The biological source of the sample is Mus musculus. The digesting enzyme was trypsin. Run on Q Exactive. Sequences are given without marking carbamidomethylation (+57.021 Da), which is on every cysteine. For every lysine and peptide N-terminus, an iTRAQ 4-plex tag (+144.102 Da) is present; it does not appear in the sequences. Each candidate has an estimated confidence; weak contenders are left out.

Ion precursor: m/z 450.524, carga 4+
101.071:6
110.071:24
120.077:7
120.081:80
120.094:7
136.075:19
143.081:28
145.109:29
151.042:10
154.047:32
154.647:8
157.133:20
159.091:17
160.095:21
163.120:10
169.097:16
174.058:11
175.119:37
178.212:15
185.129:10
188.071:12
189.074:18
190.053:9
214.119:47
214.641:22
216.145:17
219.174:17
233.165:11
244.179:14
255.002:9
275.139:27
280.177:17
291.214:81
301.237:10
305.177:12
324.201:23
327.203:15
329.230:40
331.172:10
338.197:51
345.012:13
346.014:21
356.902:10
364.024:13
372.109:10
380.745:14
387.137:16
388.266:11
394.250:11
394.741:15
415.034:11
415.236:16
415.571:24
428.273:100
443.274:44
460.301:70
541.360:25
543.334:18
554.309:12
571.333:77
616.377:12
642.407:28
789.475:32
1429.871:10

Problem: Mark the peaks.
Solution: 101.07 is Q immonium | 110.07 is H immonium | 120.08 is F immonium | 145.11 is intact tag | 214.12 is int. AAA | 214.64 is y2^2+ | 216.15 is b1 | 291.21 is y1 | 301.24 is a2 | 327.20 is int. IAAA | 329.23 is b2 | 428.27 is y2 | 443.27 is b3 | 541.36 is y3 | 543.33 is a4 | 554.31 is b4-NH3 | 571.33 is b4 | 642.41 is y4 | 789.48 is y5

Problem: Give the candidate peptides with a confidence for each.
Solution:
#1 AINQIAAALFTIHK [99%]

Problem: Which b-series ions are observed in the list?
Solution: b1, b2, b3 and b4.

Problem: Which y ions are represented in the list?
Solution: y1, y2, y3, y4 and y5.